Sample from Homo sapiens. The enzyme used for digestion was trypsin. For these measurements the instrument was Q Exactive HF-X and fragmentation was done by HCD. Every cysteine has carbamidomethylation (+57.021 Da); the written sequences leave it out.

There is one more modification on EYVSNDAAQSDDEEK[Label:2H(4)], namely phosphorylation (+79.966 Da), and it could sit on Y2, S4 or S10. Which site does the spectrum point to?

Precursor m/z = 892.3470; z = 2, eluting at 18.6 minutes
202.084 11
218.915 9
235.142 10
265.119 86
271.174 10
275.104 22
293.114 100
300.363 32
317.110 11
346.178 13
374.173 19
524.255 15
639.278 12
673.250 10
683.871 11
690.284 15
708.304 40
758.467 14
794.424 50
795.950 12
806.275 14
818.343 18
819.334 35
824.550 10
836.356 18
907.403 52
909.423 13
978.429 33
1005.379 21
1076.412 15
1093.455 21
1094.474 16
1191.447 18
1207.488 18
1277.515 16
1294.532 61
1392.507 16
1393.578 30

The observation of y8+ at 1005.379, y9+ at 1076.412 and y10+ at 1191.447 is consistent with S10 and inconsistent with S4. b2+ at 293.114, y8+ at 1005.379 and y10+ at 1191.447 can be matched with the modification on S10, but not with it on Y2. S10 is the modified position, so the peptide reads EYVSNDAAQS[Phospho]DDEEK[Label:2H(4)].

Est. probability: 0.99
Marked peaks: [(524.26, "y4+"), (639.28, "y5+"), (806.28, "y6+"), (1005.38, "y8+"), (1076.41, "y9+"), (1191.45, "y10+"), (1392.51, "y12+"), (293.11, "b2+"), (978.43, "b9+"), (708.30, "y6-H3PO4+"), (836.36, "y7-H3PO4+"), (907.40, "y8-H3PO4+"), (1093.46, "y10-H3PO4+"), (1207.49, "y11-H3PO4+"), (1294.53, "y12-H3PO4+"), (1393.58, "y13-H3PO4+"), (275.10, "b2-H2O+"), (374.17, "b3-H2O+"), (690.28, "b6-H2O+"), (1277.52, "b12-H3PO4+"), (265.12, "a2+"), (202.08, "int(SN)"), (317.11, "int(SND)")]